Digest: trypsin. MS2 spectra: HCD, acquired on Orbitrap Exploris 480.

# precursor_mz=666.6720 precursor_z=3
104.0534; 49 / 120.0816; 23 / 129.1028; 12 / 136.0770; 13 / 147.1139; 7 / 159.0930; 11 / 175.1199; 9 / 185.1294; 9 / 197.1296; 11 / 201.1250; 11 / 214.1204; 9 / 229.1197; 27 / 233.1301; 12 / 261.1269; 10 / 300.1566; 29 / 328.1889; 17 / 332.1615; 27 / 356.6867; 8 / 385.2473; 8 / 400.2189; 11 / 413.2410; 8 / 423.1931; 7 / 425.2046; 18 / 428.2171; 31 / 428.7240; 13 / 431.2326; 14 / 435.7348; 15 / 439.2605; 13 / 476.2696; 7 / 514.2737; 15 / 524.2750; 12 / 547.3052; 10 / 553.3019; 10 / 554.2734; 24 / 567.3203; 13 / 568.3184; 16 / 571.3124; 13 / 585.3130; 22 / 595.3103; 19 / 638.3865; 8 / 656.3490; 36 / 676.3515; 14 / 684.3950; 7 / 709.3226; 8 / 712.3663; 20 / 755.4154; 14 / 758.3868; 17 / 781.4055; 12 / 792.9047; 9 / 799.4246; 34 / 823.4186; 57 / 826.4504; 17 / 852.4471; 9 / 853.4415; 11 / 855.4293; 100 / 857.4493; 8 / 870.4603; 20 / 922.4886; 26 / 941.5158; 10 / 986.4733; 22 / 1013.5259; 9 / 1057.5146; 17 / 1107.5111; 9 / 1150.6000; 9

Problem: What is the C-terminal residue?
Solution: Lysine, i.e. K.

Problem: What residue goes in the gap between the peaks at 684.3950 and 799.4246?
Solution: The distance between the peaks is 115.0296, which fits the residue mass of aspartate (D), 115.0269.

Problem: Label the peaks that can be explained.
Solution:
147.11 → y(1)
425.20 → y(3)
524.28 → y(4)
595.31 → y(5)
758.39 → y(6)
855.43 → y(7)
428.22 → y(7)^2
986.47 → y(8)
1057.51 → y(9)
571.31 → b(5)
684.40 → b(6)
799.42 → b(7)
870.46 → b(8)
129.10 → y(1)-H2O
553.30 → b(5)-H2O
781.41 → b(7)-H2O
852.45 → b(8)-H2O
853.44 → b(8)-NH3
201.13 → VT internal
214.12 → AAA internal
229.12 → LD internal
233.13 → PY-CO internal
261.13 → PY internal
300.16 → LDA internal
332.16 → PYA internal
413.24 → LLDA internal
431.23 → PYAV internal
709.32 → PYAVYD internal
104.05 → immonium M
136.08 → immonium Y

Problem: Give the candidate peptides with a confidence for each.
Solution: QVTELLDAAAMPYAVYDK - 0.99

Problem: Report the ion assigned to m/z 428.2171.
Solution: Assignment for m/z 428.2171: y(7)^2, i.e. the last 7 residues (PYAVYDK), charge 2+.